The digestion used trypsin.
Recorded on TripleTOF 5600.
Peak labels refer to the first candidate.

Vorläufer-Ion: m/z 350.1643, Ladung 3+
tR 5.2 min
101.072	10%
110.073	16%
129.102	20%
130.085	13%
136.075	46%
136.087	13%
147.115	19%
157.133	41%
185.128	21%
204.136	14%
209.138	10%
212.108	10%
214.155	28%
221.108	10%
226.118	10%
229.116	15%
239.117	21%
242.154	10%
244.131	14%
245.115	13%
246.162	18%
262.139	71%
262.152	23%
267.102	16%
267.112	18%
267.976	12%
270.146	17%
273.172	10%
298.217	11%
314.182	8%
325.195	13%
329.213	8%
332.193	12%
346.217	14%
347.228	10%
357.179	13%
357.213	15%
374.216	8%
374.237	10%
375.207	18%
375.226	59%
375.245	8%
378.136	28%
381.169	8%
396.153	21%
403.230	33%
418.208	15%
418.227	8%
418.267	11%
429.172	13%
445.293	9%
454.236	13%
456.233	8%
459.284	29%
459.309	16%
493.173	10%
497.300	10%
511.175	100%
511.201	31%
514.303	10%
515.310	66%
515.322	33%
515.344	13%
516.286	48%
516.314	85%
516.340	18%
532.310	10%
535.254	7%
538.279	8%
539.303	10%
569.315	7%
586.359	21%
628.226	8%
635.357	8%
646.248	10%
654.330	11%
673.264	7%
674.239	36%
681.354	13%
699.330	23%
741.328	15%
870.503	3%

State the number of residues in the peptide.
8 residues.

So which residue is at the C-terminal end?
K (lysine).

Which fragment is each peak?
147.115 [y1], 262.139 [y2], 375.226 [y3], 538.279 [y4], 267.112 [b2], 396.153 [b3], 511.175 [b4], 674.239 [b5], 129.102 [y1-H2O], 130.085 [y1-NH3], 244.131 [y2-H2O], 245.115 [y2-NH3], 357.213 [y3-H2O], 378.136 [b3-H2O], 493.173 [b4-H2O], 239.117 [a2], 646.248 [a5], 110.073 [imm H], 136.075 [imm Y]

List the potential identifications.
- HEEDYIDK, 0.90

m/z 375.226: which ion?
The ion observed at m/z 375.226 is y3. It represents the last 3 residues (IDK), charge 1+.

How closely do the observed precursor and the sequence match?
With a calculated m/z of 350.1576, the error comes to +19.2 ppm.

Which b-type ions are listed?
b2, b3, b4 and b5.